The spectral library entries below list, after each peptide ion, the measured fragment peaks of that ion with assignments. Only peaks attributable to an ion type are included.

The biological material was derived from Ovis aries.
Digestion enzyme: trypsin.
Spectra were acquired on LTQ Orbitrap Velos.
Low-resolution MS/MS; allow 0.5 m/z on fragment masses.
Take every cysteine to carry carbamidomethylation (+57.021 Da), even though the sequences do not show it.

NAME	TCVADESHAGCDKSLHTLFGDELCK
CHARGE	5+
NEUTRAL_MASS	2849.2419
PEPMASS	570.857
Mass,Int. [%],Ion
262.1,52,b2
307.1,10,y2
361.2,13,b3
420.3,11,y3
432.3,4,b4
624.3,11,b17³⁺
721.4,52,y6
722.4,20,y6 13C
831.0,10,y22³⁺
868.5,100,y7
869.5,51,y7 13C
Probability: 0.99

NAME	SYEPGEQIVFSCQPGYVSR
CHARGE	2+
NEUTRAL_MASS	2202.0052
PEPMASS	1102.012
Mass,Int. [%],Ion
361.3,8,y3
645.4,3,b6-H2O
663.4,4,b6
678.4,81,y6
679.4,21,y6 13C
773.5,8,b7-H2O
789.5,6,y7-NH3
791.5,6,b7
806.6,16,y7
807.6,8,y7 13C
886.5,11,b8-H2O
904.3,19,b8
905.5,9,b8 13C
912.7,100,y16²⁺
949.6,3,y8-NH3
966.5,22,y8
967.5,5,y8 13C
1003.6,29,b9
1004.6,11,b9 13C
1036.6,6,y9-NH3
1037.5,4,y9-NH3 13C
1053.6,82,y9
1054.6,30,y9 13C
1058.6,4,y18²⁺
1132.6,9,b10-H2O
1150.6,19,b10
1151.6,10,b10 13C
1200.6,80,y10
1201.6,44,y10 13C
1219.7,3,b11-H2O
1237.7,6,b11
1281.7,3,y11-H2O
1299.8,46,y11
1300.8,30,y11 13C
1412.8,18,y12
1413.9,18,y12 13C
1507.9,4,b13-H2O
1525.9,25,b13
1526.9,15,b13 13C
1541.0,7,y13
1843.0,8,b16
1844.0,4,b16 13C
Probability: 0.99